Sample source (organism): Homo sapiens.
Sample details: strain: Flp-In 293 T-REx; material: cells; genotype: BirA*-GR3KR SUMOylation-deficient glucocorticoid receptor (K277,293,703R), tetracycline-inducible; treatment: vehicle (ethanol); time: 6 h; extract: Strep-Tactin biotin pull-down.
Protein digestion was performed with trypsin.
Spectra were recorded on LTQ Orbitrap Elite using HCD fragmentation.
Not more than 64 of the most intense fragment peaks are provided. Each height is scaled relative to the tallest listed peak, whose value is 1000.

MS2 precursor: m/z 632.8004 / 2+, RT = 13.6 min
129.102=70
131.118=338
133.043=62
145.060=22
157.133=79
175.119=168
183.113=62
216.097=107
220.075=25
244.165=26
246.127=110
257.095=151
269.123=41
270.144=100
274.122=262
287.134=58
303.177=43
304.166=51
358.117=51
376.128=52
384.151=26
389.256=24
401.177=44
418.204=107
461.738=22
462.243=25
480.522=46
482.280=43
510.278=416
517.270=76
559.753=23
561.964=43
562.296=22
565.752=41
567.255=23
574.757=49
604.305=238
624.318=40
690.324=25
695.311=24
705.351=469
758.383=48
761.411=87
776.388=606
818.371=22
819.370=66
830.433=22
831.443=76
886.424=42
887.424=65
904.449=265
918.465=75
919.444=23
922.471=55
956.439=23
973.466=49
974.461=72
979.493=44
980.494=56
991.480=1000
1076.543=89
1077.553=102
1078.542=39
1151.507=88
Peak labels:
175.119	y1 +R
418.204	y3 +NE
517.270	y4 +V
604.305	y5 +S
705.351	y6 +T
776.388	y7 +A
904.449	y8 +Q
991.480	y9 +S
1151.507	y10 +C(+57.02)
274.122	b2 +LC(+57.02)
287.134	y2-NH3
401.177	y3-NH3
758.383	y7-H2O
887.424	y8-NH3
973.466	y9-H2O
974.461	y9-NH3
567.255	y10-H2O++
246.127	a2
216.097	internal-SQ
358.117	internal-C(+57.02)SQ-H2O
376.128	internal-C(+57.02)SQ
133.043	immonium C(cam)
Assignment: LC(+57.02)SQATSVNER [99%]
Modified residues: carbamidomethylation on C2
Chemical formula: C49H85N17O20S
Monoisotopic mass: 1263.5877 Da
Mass error: -1.2 ppm
Bonds covered: 9 of 10
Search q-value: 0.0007
Organism: Homo sapiens
Measured neutral mass: 1263.586 Da